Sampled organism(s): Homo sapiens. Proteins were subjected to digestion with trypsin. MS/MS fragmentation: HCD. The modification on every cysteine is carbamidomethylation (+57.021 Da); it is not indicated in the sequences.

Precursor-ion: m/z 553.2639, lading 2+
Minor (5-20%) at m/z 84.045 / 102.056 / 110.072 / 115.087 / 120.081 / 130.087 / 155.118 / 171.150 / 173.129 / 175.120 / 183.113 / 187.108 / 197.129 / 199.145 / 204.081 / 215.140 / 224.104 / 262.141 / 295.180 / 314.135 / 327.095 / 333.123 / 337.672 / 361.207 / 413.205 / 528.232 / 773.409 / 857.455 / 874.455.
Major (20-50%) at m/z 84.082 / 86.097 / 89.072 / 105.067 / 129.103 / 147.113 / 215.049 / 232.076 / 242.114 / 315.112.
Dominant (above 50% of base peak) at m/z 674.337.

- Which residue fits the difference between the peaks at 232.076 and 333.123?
  The residue mass of threonine (T) is 101.048, which matches the gap of 101.047.

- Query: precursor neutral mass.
  1104.513 Da [(m/z − 1.00728) × 2].

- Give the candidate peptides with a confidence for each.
  ACTVPTDVDK
Assignment confidence: firm, 99%

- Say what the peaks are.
  674.337,y6
129.103,y1-H2O
232.076,b2
147.113,y1
84.082,Imm-K-NH3
315.112,b3-H2O
874.455,y8
528.232,int(PTDVD)
333.123,b3
204.081,a2
130.087,y1-NH3
337.672,y6++
314.135,int(PTD)
413.205,int(VPTD)
773.409,y7
262.141,y2
361.207,y3

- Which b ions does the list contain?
  b2 and b3.

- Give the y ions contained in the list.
  y1, y2, y3, y6, y7 and y8.

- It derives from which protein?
  Inorganic pyrophosphatase (PPA1, Q15181), residues 273 to 282.